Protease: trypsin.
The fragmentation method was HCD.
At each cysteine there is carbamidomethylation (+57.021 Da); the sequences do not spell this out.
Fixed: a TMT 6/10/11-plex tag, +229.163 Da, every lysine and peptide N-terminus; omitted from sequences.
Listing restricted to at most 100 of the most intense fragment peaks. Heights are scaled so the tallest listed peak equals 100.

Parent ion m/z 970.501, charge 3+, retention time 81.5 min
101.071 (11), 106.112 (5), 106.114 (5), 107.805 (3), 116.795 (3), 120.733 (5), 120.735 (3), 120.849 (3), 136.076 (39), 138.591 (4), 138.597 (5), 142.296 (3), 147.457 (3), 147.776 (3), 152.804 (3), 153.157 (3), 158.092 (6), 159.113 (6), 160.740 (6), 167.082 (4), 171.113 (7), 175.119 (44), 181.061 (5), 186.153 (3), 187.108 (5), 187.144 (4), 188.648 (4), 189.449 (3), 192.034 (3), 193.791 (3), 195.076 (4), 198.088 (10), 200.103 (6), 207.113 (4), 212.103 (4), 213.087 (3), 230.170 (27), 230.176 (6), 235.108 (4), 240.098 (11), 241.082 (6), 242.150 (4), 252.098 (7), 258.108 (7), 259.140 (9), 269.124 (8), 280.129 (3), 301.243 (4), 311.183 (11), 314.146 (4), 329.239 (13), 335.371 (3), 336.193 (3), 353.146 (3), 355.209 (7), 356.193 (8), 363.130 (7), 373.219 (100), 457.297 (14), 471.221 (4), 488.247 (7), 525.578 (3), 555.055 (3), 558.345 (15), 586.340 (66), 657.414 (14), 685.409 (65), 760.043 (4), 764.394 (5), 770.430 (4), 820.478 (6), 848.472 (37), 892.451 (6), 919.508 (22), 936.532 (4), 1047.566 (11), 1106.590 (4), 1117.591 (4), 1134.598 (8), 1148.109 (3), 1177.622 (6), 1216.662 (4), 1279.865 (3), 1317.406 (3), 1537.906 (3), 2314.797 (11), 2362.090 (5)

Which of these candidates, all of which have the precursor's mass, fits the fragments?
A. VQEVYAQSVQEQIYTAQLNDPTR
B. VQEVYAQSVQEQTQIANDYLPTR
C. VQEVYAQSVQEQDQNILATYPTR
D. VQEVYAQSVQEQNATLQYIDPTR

D. Ion types: b and y; matched: 11 for A, 11 for B, 10 for C and 15 for D.

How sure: 0.99
Interpreted peaks: 175.119 [y1], 373.219 [y3], 488.247 [y4], 764.394 [y6], 892.451 [y7], 1106.590 [y9], 1177.622 [y10], 329.239 [b1], 457.297 [b2], 586.340 [b3], 685.409 [b4], 848.472 [b5], 919.508 [b6], 1047.566 [b7], 1134.598 [b8], 158.092 [y1-NH3], 259.140 [y2-NH3], 355.209 [y3-H2O], 356.193 [y3-NH3], 471.221 [y4-NH3], 301.243 [a1], 558.345 [a3], 657.414 [a4], 820.478 [a5], 159.113 [internal-SV-CO], 187.108 [internal-SV], 200.103 [internal-AQ], 207.113 [internal-YA-CO], 213.087 [internal-DP], 235.108 [internal-YA], 240.098 [internal-QE-H2O], 242.150 [internal-LQ], 258.108 [internal-QE], 314.146 [internal-QNA], 101.071 [Imm-Q], 136.076 [Imm-Y], 230.170 [whole tag]